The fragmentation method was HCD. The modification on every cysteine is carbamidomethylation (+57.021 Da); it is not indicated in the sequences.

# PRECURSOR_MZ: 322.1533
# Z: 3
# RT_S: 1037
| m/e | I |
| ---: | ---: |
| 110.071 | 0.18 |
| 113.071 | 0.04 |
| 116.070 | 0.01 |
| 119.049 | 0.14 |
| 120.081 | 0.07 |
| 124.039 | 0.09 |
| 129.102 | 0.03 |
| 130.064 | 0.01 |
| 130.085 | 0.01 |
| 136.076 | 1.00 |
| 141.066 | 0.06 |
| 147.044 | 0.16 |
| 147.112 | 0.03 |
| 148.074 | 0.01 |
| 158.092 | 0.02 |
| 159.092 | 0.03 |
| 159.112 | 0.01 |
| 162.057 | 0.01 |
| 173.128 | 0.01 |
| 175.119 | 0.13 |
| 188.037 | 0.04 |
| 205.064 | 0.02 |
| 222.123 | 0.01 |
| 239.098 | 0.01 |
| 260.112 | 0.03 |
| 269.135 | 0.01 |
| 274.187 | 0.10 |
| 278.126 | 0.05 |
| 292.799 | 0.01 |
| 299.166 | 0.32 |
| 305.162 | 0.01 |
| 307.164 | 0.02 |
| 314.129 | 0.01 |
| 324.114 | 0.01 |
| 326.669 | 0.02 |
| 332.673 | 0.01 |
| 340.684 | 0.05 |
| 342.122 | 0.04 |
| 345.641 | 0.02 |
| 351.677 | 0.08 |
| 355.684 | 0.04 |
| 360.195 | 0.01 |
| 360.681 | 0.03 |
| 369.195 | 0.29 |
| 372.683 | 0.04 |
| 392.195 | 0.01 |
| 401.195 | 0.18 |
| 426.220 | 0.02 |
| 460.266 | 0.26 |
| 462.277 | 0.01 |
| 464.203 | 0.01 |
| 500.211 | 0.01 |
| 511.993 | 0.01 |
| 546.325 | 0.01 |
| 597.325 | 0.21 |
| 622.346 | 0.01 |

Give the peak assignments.
  175.119 y1 +R
  274.187 y2 +V
  460.266 y3 +W
  597.325 y4 +H
  299.166 y4++
  372.683 y5++ +M(ox)
  401.195 y6++ +G
  158.092 y1-NH3
  222.123 y3-NH3++
  340.684 y5-CH4SO++
  369.195 y6-CH4SO++
  205.064 int. GM(ox)
  342.122 int. GM(ox)H
  110.071 imm. H
  136.076 imm. Y
  159.092 imm. W

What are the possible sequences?
- YGM(ox)HWVR (confident, 99%)

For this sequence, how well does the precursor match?
Calculated m/z: 322.1534; error: -0.5 ppm.

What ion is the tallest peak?
m/z 136.076 is imm. Y: the immonium ion of tyrosine.

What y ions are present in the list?
y1, y2, y3, y4, y5 and y6.

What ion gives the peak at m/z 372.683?
Peak at m/z 372.683, assigned y5++: the last 5 residues (MHWVR), charge 2+.